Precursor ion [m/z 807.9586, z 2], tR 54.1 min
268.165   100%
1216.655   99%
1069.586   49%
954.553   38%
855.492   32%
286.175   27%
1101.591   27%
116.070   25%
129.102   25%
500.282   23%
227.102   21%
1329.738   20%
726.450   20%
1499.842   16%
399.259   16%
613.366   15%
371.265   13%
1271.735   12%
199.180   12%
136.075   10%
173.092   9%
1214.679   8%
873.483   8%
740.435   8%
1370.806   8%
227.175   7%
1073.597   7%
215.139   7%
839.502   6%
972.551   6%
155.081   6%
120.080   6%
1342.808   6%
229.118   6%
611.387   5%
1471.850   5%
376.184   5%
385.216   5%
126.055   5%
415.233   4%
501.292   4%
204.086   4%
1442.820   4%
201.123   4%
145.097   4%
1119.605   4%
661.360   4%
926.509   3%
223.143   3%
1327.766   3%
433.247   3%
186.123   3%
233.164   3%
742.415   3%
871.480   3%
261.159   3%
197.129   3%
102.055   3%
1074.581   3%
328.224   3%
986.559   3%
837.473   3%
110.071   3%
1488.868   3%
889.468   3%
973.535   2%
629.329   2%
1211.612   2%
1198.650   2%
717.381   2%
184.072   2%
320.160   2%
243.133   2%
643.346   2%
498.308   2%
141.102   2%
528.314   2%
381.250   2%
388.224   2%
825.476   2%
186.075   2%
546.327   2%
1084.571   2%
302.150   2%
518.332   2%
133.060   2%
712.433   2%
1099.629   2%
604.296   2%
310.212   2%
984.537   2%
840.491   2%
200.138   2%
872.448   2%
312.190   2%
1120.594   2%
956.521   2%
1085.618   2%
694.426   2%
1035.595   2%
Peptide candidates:
#1 ATLIFDVELLRVEP, very strong, 99%
Chemical formula: C75H123N17O22
Calculated monoisotopic mass: 1613.9029 Da
Precursor mass error: -0.1 ppm
Share of listed intensity explained: 76%
Backbone bonds with an ion: 12 of 13
Protein match: peptidylprolyl isomerase (Q0PXV5)
Location: 96-109
Species: Diaphorina citri
Residues whose order the peaks leave open: A1-T2
Peaks accounted for: immonium E at 102.055; y1 at 116.070; immonium F at 120.080; a2 at 145.097; b2-H2O at 155.081; b2 at 173.092; internal TL-H2O at 197.129; internal LI-CO at 199.180; internal VE-CO at 201.123; internal TL at 215.139; y2-H2O at 227.102; internal LI at 227.175; internal VE at 229.118; internal IF-CO at 233.164; internal EL at 243.133; internal IF at 261.159; b3-H2O at 268.165; b3 at 286.175; internal TLI-H2O at 310.212; internal TLI at 328.224; a4 at 371.265; internal IFD at 376.184; b4-H2O at 381.250; internal RVE at 385.216; b4 at 399.259; y4 at 500.282; a5 at 518.332; b5-H2O at 528.314; b5 at 546.327; y5 at 613.366; b6-H2O at 643.346; b6 at 661.360; y6 at 726.450; b7-H2O at 742.415; y7-H2O at 837.473; y7 at 855.492; b8 at 889.468; y8 at 954.553; b9-H2O at 984.537; y9 at 1069.586; y10-H2O at 1198.650; y10 at 1216.655; b11 at 1271.735; y11 at 1329.738; a12 at 1342.808; b12 at 1370.806; y12 at 1442.820; a13 at 1471.850; b13 at 1499.842

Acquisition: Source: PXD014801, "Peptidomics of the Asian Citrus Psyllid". The biological source of the sample is Diaphorina citri. No protease was added before measurement. Data were collected on Orbitrap Fusion Lumos.